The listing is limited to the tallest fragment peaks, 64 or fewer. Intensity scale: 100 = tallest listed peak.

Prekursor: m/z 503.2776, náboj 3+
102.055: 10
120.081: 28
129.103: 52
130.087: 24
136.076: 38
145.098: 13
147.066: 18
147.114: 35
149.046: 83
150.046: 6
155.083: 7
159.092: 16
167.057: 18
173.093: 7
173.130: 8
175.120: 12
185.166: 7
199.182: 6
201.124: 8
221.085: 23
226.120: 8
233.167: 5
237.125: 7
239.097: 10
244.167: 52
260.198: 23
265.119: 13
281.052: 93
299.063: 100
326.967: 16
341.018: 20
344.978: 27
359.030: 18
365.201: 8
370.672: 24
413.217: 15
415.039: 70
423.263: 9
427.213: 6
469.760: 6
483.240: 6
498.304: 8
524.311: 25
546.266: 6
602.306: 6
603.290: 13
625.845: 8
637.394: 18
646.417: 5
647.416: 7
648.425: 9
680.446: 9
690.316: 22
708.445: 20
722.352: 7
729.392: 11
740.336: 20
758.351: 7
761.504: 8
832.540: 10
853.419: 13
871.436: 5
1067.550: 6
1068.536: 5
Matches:
- EKDRNDLITYLK (confident, 99%)
Share of listed intensity explained: 27%; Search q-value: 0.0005; Protein match: Cytochrome c isoform 1 (CYC1, P00044)
Peak labels:
102.055 → a1
129.103 → y1-H2O
130.087 → y1-NH3
136.076 → immonium Y
147.114 → y1
260.198 → y2
370.672 → b6-H2O^2
423.263 → y3
427.213 → b7-H2O^2
524.311 → y4
625.845 → y10^2
637.394 → y5
740.336 → b6-H2O
758.351 → b6
853.419 → b7-H2O
871.436 → b7
1067.550 → b9-H2O
1068.536 → b9-NH3

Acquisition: The sample was taken from Saccharomyces cerevisiae. Experimental condition: material: mitochondria; genotype: fmp40 deletion; method: Orbitrap Exploris 480, DDA positive mode. The digesting enzyme was trypsin. MS2 fragmentation method: HCD.